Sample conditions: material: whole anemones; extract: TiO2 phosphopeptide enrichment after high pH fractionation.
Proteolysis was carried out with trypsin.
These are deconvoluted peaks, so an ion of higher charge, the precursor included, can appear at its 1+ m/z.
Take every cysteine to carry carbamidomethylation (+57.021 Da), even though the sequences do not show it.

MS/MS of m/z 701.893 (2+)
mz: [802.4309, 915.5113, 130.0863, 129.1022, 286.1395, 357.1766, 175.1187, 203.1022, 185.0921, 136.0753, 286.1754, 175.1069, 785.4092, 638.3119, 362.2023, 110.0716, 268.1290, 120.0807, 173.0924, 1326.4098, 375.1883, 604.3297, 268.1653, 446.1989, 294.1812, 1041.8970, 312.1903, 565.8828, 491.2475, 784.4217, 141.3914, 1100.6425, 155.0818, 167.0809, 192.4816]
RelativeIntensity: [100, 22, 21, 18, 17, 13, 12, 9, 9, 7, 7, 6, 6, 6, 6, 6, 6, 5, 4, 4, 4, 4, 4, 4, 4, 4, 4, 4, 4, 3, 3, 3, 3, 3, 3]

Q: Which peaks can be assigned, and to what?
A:
802.4309  y7
915.5113  y8
130.0863  y1-NH3
129.1022  y1-H2O
286.1395  b3-H2O
357.1766  b4-H2O
203.1022  b2
185.0921  b2-H2O
286.1754  TAL internal
175.1069  a2
785.4092  y7-NH3
362.2023  y3
173.0924  TA internal
375.1883  b4
604.3297  y5
268.1653  TAL-H2O internal
294.1812  LPT-H2O internal
312.1903  LPT internal
491.2475  y4
784.4217  y7-H2O
155.0818  TA-H2O internal

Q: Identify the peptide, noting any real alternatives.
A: TTTALLPTLENTK [99%]

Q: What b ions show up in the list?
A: b2 and b4.

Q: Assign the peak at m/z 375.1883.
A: The peak at m/z 375.1883 is b4: the first 4 residues (TTTA), charge 1+.

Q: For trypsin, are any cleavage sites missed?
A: No, none.